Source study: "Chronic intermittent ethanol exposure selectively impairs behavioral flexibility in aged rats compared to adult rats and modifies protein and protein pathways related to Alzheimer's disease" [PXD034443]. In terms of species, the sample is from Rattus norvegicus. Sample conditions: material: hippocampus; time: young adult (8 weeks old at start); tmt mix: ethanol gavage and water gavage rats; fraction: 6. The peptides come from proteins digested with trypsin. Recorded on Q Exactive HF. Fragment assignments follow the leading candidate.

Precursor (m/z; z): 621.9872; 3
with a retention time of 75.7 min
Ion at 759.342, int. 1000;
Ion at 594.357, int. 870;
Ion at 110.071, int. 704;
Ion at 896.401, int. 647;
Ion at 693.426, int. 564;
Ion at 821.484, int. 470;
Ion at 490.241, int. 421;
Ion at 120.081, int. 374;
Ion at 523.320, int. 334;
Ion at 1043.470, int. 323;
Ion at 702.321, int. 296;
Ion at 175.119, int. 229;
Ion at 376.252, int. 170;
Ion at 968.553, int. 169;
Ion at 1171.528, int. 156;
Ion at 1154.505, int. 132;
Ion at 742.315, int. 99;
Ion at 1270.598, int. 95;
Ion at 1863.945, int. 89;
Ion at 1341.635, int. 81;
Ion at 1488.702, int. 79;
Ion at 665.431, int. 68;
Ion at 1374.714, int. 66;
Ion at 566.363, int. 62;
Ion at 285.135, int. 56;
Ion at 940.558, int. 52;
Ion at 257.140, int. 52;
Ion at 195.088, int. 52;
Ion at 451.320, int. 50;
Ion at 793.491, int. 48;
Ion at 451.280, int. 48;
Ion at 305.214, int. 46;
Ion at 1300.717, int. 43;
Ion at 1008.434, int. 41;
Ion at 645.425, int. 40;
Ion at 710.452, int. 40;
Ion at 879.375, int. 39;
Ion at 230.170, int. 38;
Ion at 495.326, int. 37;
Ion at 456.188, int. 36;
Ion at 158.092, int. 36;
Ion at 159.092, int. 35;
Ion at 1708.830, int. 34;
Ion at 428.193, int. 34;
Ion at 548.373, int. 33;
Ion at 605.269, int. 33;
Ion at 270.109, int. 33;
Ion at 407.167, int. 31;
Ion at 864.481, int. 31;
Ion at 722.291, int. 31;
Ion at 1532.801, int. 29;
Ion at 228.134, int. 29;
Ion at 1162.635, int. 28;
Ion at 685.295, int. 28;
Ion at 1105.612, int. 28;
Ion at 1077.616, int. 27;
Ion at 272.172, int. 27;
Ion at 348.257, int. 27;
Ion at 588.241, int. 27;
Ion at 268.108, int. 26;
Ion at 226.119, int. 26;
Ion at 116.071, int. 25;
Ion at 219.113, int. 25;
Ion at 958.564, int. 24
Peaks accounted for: 175.12 [y1 +R] | 490.24 [y3 +WE] | 605.27 [y4 +D] | 702.32 [y5 +P] | 759.34 [y6 +G] | 896.40 [y7 +H] | 1043.47 [y8 +F] | 1171.53 [y9 +Q] | 1270.60 [y10 +V] | 1341.64 [y11 +A] | 1488.70 [y12 +F] | 376.25 [b1 +[TMTpro]-A] | 523.32 [b2 +F] | 594.36 [b3 +A] | 693.43 [b4 +V] | 821.48 [b5 +Q] | 968.55 [b6 +F] | 1105.61 [b7 +H] | 1162.64 [b8 +G] | 1374.71 [b10 +PD] | 158.09 [y1-17] | 588.24 [y4-17] | 685.30 [y5-17] | 742.32 [y6-17] | 879.38 [y7-17] | 1154.51 [y9-17] | 348.26 [a1] | 495.33 [a2] | 566.36 [a3] | 665.43 [a4] | 793.49 [a5] | 940.56 [a6] | 1077.62 [a7] | 1863.95 [precursor] | 195.09 [internal HG] | 219.11 [internal FA] | 228.13 [internal VQ] | 257.14 [internal FH-28] | 270.11 [internal GPD] | 285.14 [internal FH] | 407.17 [internal HGPD] | 456.19 [internal GPDW] | 110.07 [Imm-H] | 120.08 [Imm-F] | 159.09 [Imm-W] | 305.21 [whole tag]
Possible peptides:
* [TMTpro]-AFAVQFHGPDWER (confidence 0.99)
Molecular formula: C81[13C]7H123N21[15N]2O22 | Theoretical neutral mass: 1862.9389 Da | Precursor error: +0.5 ppm | Bond coverage: 11 of 12 | Protein: SH2 domain-containing adapter protein D (Shd, A0A8I6ACG0) | Measured neutral mass: 1862.940 Da | Residues whose order the peaks leave open: W11-E12